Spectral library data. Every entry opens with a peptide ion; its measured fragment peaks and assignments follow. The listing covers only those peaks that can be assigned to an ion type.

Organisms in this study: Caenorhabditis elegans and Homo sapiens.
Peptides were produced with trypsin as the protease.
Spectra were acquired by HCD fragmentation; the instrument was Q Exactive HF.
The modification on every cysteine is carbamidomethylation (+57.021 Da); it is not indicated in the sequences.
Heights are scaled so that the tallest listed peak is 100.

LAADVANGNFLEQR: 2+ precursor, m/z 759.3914
120.081 100 imm F
157.134 44 a2
175.119 82 y1
185.128 72 b2
256.166 19 b3
258.108 38 internal AAD
286.140 25 internal ADV
303.178 29 y2
357.180 23 internal AADV
371.193 43 b4
432.221 17 y3
863.436 48 y7
977.485 55 y8
1031.488 18 y9-NH3
1048.518 75 y9
1147.588 17 y10
ID confidence: near certain, 99%

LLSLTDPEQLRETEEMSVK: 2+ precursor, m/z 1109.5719
169.097 6 internal SV-H2O
173.129 13 internal LS-CO
187.108 6 internal SV
199.180 22 a2
201.124 18 internal LS
227.175 19 b2
246.182 14 y2
296.196 17 b3-H2O
314.208 23 b3
333.216 16 y3
409.281 9 b4-H2O
464.255 12 y4
593.297 9 y5
625.356 7 b6-H2O
643.372 7 b6
779.368 6 y13-H2O^2
779.877 7 y13-NH3^2
788.388 100 y13^2
845.912 7 y14^2
896.431 5 y15^2
952.958 6 y16^2
978.480 5 b17-NH3^2
996.479 16 y17^2
1100.551 6 parent-H2O^2
1558.757 8 y13-NH3
1575.767 56 y13
1690.771 11 y14
1754.854 8 b15
1791.838 13 y15
1885.901 8 b16
1991.964 7 y17
ID confidence: near certain, 99%